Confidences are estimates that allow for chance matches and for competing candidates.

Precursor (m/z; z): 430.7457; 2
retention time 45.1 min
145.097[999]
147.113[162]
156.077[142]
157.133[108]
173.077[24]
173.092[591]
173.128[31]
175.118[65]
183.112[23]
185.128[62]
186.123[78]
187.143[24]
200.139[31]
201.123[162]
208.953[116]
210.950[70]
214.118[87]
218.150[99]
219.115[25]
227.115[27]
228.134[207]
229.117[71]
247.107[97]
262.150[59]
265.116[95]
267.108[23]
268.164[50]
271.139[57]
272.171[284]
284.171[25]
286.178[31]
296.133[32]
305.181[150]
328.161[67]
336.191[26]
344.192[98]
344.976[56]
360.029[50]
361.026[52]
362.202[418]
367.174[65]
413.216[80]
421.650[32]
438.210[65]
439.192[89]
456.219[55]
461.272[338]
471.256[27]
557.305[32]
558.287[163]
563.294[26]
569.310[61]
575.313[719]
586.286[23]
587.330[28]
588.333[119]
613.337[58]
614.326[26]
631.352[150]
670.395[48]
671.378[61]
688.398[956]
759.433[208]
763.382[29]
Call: TALNVGSAK (very high, 99%)
Chemical formula: C36H65N11O13; Error: +0.6 ppm; Bonds covered: 8 of 8; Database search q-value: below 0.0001; Taxon: Bdellovibrio bacteriovorus; Neutral mass: 859.477 Da
Peaks accounted for:
  145.097 a2
  147.113 y1
  157.133 int(AL-CO)
  173.092 b2
  185.128 int(AL)
  186.123 int(NV-CO)
  200.139 y2-H2O
  201.123 y2-NH3
  214.118 int(NV)
  218.150 y2
  228.134 int(LN)
  268.164 b3-H2O
  271.139 int(NVG)
  286.178 b3
  305.181 y3
  336.191 y7-NH3++
  344.192 y4-H2O
  362.202 y4
  461.272 y5
  557.305 y6-H2O
  558.287 y6-NH3
  575.313 y6
  671.378 y7-NH3
  688.398 y7
  759.433 y8

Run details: The sample: organism: Bdellovibrio bacteriovorus; material: cells; extract: whole cell extract; method: Q Exactive, HCD, 120 min gradient. The proteins underwent trypsin digestion. Precursor fragmentation: HCD.